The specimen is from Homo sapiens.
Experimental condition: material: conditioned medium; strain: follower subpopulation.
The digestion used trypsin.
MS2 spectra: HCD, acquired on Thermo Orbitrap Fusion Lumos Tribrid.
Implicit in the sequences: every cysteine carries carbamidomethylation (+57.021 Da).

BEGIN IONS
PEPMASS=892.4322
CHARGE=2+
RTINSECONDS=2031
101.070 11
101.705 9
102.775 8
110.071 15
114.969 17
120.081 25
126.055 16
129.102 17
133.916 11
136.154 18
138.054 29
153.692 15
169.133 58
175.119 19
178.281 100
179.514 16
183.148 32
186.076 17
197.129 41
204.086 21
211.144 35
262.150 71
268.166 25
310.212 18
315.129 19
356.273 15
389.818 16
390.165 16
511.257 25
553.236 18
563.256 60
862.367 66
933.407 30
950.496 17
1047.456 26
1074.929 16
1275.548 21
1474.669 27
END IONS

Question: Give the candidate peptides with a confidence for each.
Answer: IPVAQDLNAPSDWDSR 99%

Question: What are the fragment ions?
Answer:
101.070 imm(Q)
169.133 internal PV-CO
175.119 y1+
183.148 a2+
197.129 internal PV
211.144 b2+
262.150 y2+
268.166 internal PVA
310.212 b3+
315.129 internal AQD
563.256 y4+
862.367 y7+
933.407 y8+
1047.456 y9+
1275.548 y11+
1474.669 y13+

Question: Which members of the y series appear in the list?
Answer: y1, y2, y4, y7, y8, y9, y11 and y13.

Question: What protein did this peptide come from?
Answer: Osteopontin (SPP1, P10451), residues 205 to 220.

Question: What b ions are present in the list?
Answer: b2 and b3.